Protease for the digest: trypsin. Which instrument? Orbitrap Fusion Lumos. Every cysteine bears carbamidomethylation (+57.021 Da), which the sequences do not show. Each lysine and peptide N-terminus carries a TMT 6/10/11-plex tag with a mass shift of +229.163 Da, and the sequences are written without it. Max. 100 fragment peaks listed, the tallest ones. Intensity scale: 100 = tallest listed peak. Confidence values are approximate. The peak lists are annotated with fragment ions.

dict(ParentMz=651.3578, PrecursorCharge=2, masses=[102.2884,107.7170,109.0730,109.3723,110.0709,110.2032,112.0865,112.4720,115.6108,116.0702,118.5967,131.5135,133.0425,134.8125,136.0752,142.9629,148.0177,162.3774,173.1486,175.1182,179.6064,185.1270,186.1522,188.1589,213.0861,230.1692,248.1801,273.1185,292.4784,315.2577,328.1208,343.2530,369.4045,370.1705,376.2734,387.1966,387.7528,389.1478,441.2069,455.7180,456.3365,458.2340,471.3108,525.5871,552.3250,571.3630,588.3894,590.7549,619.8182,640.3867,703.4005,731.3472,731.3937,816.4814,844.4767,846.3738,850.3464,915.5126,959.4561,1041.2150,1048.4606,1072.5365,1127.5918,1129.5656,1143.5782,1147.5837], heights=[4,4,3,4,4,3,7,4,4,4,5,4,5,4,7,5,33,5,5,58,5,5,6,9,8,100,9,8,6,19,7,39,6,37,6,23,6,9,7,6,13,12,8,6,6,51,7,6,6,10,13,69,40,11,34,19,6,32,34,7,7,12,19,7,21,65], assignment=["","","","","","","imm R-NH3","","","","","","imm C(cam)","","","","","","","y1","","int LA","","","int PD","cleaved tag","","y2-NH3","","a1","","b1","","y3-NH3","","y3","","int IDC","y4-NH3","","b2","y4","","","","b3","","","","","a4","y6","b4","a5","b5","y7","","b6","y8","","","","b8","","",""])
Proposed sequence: LIDCLAPDR (confidence 0.99)
Modified residues: only the fixed ones | Error: -0.1 ppm | Bonds covered: 7 of 8 | Precursor neutral mass: 1300.701 Da | Termini: one end was not made by the enzyme